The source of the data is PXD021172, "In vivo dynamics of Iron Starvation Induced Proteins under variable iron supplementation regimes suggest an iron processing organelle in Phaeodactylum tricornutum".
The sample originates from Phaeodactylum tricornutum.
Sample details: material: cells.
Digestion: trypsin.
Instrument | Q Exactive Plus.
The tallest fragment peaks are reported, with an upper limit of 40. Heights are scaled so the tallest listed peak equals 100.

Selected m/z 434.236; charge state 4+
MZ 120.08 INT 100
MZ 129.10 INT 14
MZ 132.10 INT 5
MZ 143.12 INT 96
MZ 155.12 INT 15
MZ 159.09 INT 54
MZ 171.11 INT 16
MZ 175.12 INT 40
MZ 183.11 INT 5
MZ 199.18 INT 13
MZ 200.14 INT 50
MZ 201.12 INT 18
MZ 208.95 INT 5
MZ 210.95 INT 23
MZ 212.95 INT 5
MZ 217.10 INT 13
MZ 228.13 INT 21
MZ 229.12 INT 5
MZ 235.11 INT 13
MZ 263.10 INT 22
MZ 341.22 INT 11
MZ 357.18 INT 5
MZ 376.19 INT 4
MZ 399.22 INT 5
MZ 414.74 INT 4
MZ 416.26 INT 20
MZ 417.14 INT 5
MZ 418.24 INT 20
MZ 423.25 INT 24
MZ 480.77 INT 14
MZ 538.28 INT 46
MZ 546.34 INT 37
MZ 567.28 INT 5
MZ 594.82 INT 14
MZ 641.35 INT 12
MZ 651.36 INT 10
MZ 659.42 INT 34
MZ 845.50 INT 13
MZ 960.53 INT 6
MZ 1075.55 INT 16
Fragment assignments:
y1 +R: 175.12
y3 +KD: 418.24
y4 +K: 546.34
y5 +L: 659.42
y6 +W: 845.50
y6(2+): 423.25
y7 +D: 960.53
y7(2+): 480.77
y8 +D: 1075.55
y8(2+): 538.28
y9(2+) +I: 594.82
y10(2+) +L: 651.36
b2 +GI: 171.11
y6-NH3(2+): 414.74
a2: 143.12
internal DL-CO: 201.12
internal DL: 229.12
internal FD-CO: 235.11
internal FD: 263.10
internal IFD: 376.19
internal DDW: 417.14
imm(F): 120.08
imm(W): 159.09
Suggested sequence: GIFDLIDDWLKKDR, 99%
Molecular formula: C80H124N20O23; Calculated monoisotopic mass: 1732.9148 Da; Share of listed intensity explained: 73%; Backbone bonds with an ion: 10 of 13; Protein match: Photosystem II D2 protein (psbD, A0T097); Protein positions: 12-25; Taxon: Phaeodactylum tricornutum; Observed mass: 1732.915 Da; Residues whose order the peaks leave open: G1-I2, F3-D4, K12-D13